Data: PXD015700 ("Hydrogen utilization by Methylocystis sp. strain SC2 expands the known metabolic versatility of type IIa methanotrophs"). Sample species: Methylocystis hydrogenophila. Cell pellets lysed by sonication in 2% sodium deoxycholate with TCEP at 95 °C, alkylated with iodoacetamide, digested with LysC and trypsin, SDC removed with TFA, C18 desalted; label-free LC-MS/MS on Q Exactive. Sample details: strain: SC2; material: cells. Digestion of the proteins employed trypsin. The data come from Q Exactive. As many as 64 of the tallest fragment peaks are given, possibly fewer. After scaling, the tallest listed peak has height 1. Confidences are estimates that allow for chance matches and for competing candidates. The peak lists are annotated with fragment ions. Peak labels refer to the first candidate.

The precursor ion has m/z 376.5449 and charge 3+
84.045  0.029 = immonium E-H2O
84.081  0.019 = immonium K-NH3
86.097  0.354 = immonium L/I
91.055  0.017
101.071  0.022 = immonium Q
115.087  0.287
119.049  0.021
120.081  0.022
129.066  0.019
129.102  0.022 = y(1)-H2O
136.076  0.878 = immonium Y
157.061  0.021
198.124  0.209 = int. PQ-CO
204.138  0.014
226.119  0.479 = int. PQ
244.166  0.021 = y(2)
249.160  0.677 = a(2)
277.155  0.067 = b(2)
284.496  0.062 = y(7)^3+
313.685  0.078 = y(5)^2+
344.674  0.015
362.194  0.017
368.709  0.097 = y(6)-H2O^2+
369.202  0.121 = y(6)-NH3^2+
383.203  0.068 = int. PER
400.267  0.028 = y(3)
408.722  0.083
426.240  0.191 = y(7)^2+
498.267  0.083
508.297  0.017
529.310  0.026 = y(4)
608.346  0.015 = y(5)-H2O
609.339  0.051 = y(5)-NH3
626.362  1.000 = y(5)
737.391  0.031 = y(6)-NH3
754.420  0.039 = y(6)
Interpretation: YIPQPERPK [high, 99%]
Elemental formula: C52H82N14O14; Precursor error: -0.6 ppm; Intensity explained: 88%; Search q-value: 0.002; Measured neutral mass: 1126.613 Da